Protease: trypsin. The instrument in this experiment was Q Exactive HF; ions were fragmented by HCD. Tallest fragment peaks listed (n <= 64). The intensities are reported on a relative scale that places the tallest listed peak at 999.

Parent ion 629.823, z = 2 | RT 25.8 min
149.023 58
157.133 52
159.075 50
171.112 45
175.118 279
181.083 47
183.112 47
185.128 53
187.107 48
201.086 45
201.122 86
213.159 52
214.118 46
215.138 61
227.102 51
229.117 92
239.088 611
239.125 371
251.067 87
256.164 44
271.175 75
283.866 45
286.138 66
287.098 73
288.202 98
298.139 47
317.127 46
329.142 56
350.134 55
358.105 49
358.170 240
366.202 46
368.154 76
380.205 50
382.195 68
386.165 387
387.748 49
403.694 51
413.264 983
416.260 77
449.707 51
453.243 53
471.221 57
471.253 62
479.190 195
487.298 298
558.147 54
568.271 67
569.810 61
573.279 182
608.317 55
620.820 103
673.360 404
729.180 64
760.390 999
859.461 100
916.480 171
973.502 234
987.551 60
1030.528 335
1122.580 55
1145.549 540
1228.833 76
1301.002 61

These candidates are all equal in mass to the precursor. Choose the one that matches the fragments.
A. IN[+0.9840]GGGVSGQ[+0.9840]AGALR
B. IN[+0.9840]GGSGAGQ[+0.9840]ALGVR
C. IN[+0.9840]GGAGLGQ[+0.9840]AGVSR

Candidate A.

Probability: 99%
Peak assignments: 760.390: y8, 1145.549: y13, 673.360: y7, 1030.528: y12, 487.298: y5, 175.118: y1, 973.502: y11, 573.279: y13 2+, 916.480: y10, 620.820: parent-H2O 2+, 859.461: y9, 288.202: y2, 229.117: b2, 201.122: a2, 416.260: y4, 271.175: y2-NH3, 287.098: internal-N[+0.9840]GGG, 568.271: b7-H2O, 286.138: b3, 329.142: internal-Q[+0.9840]AGA, 185.128: internal-AL, 157.133: internal-AL-CO, 187.107: internal-VS, 214.118: internal-GGV, 201.086: internal-Q[+0.9840]A